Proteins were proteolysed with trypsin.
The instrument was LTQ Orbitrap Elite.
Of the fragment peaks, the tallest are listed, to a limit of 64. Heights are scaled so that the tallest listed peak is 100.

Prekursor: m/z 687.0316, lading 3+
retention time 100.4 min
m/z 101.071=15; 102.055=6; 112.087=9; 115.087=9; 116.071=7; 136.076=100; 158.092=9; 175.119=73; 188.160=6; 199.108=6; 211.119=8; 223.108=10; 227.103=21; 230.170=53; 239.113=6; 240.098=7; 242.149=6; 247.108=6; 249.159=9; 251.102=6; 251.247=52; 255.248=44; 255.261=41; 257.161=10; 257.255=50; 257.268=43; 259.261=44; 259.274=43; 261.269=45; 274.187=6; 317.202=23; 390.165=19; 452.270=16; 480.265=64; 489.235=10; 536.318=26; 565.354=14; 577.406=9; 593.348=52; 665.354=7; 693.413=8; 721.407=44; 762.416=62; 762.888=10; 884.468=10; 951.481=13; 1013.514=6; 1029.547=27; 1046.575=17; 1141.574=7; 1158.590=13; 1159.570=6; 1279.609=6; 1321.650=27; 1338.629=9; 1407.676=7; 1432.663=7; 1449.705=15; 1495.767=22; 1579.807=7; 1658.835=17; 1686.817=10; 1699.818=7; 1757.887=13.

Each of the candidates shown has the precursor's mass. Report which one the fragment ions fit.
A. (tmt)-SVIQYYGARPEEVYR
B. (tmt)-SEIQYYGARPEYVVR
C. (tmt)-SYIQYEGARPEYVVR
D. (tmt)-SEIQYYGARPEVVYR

C ((tmt)-SYIQYEGARPEYVVR). Count of matched b and y ions: 2 for A, 10 for B, 15 for C and 8 for D.

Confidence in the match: secure, 99%
Identified fragments: 101.071: immonium Q, 102.055: immonium E, 112.087: immonium R-NH3, 136.076: immonium Y, 158.092: y1-NH3, 175.119: y1, 199.108: int. PE-CO, 227.103: int. PE, 230.170: cleaved tag, 242.149: int. IQ, 257.161: y2-NH3, 274.187: y2, 317.202: b1, 390.165: int. PEY, 452.270: a2, 480.265: b2, 489.235: int. PEYV, 536.318: y4, 565.354: a3, 593.348: b3, 665.354: y5, 693.413: a4, 721.407: b4, 762.416: y6, 884.468: b5, 1013.514: b6, 1029.547: y9-NH3, 1046.575: y9, 1141.574: b8, 1158.590: y10-NH3, 1321.650: y11-NH3, 1449.705: y12-NH3, 1579.807: y13, 1658.835: a12, 1686.817: b12